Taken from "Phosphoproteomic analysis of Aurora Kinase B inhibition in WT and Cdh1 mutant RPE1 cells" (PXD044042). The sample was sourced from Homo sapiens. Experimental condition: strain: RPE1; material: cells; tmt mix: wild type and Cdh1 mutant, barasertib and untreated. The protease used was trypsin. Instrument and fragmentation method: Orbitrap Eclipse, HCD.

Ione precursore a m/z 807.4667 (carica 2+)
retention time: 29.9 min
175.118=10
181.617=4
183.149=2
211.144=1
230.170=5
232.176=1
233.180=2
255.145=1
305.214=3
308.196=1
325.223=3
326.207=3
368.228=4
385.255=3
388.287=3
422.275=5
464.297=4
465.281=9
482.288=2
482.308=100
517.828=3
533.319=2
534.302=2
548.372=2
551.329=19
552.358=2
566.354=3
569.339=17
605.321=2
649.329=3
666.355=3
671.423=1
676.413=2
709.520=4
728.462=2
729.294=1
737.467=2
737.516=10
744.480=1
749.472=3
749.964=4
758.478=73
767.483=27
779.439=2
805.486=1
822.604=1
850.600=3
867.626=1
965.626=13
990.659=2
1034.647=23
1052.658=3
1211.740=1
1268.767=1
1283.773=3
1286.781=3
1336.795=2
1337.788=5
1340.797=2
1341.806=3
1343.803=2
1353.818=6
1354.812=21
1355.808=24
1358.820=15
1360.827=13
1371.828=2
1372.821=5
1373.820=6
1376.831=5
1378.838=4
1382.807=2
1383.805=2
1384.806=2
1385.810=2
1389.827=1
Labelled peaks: 175.118 is y1 +R, 385.255 is y3 +PI, 482.308 is y4 +P, 737.516 is b1 +[+304.2071]-K[+304.2071], 850.600 is b2 +I, 965.626 is b3 +D, 368.228 is y3-17, 464.297 is y4-18, 465.281 is y4-17, 551.329 is y5-98, 666.355 is y6-98, 779.439 is y7-98, 1034.647 is b4-98, 517.828 is b4-98(2+), 566.354 is b5-98(2+), 671.423 is b7-98(2+), 709.520 is a1, 822.604 is a2, 758.478 is parent-98(2+), 183.149 is internal-PI-28, 211.144 is internal-PI, 308.196 is internal-PPI, 305.214 is intact tag
Sequences that fit:
1. [+304.2071]-K[+304.2071]IDS[+79.9663]PPIR, 99%
Modified residues: a TMTpro tag on the N-terminus, a TMTpro tag on K1 and phosphorylation on S4
Monoisotopic mass: 1612.9199 Da
Error: -0.6 ppm
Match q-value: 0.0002
From protein: SLIT-ROBO Rho GTPase-activating protein 1 (SRGAP1, Q7Z6B7)
Residues: 929-936
Measured neutral mass: 1612.919 Da
Stretches of unproven order: P6-I7